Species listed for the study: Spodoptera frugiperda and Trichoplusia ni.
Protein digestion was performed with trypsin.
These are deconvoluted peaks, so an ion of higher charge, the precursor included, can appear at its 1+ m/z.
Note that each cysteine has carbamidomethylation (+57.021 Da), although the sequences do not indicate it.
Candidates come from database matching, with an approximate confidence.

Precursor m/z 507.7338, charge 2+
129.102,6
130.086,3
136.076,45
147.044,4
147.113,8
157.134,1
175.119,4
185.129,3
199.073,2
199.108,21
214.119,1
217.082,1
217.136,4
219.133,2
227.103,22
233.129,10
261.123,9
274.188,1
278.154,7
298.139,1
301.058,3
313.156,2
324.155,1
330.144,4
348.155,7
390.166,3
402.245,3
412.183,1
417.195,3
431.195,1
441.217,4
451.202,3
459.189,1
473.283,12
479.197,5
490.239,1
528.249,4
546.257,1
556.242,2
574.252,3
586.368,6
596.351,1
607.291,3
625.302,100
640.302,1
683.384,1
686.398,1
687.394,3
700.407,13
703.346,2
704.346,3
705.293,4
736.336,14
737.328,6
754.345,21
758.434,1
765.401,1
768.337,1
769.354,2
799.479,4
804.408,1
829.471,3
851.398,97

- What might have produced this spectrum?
  YPEPSYMK
Match confidence: confident
Next best: nothing close

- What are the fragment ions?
  625.30,y5
851.40,y7
136.08,immonium Y
227.10,int(PE)
754.35,y6
199.11,int(PE-CO)
736.34,y6-H2O
233.13,a2
261.12,b2
147.11,y1
348.16,int(PSY)
278.15,y2
129.10,y1-H2O
479.20,int(PSYM)
330.14,int(PSY-H2O)
528.25,y4
441.22,y3
705.29,int(PEPSYM)
390.17,b3
607.29,y5-H2O
574.25,b5
130.09,y1-NH3
417.20,y7-H2O++
313.16,y5++
556.24,b5-H2O
324.16,int(PEP)
546.26,a5

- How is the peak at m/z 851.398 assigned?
  That peak, m/z 851.398, is y7: the last 7 residues (PEPSYMK), charge 1+.

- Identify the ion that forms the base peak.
  m/z 625.302 is assigned as y5, that is, the last 5 residues (PSYMK), charge 1+.

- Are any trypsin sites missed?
  Count: 0.

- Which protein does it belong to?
  Uncharacterized protein LOC113496197 (LOC113496197, A0A7E5VS14, Trichoplusia ni), residues 44 to 51.